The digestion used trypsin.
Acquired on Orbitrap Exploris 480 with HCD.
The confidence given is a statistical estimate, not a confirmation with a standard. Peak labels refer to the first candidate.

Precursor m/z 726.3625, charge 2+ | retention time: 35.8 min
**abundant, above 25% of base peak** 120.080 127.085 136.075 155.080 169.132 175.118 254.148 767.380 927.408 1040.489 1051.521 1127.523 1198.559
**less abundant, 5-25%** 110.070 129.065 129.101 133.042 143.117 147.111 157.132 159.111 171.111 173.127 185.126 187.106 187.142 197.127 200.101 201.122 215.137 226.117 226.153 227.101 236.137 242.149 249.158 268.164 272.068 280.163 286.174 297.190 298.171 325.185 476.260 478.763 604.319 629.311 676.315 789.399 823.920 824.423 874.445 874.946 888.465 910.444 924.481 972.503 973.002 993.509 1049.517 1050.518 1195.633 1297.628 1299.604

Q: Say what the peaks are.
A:
127.085  a2
133.042  immonium C(cam)
136.075  immonium Y
143.117  VA-28 internal
155.080  b2
169.132  PV-28 internal
171.111  VA internal
173.127  SI-28 internal
175.118  y1
197.127  PV internal
201.122  SI internal
226.153  a3
236.137  b3-18
254.148  b3
268.164  PVA internal
297.190  a4
325.185  b4
476.260  y4
604.319  y5
767.380  y6
927.408  y7
1040.489  y8
1127.523  y9
1198.559  y10
1297.628  y11

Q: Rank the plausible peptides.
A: GPVASIC(cam)YQGLMR (secure)

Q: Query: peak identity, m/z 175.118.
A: Assignment for m/z 175.118: y1, i.e. the last residue (R), charge 1+.

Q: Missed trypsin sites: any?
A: Missed sites: 0.

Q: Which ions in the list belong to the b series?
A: b2, b3 and b4.

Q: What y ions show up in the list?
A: y1, y4, y5, y6, y7, y8, y9, y10 and y11.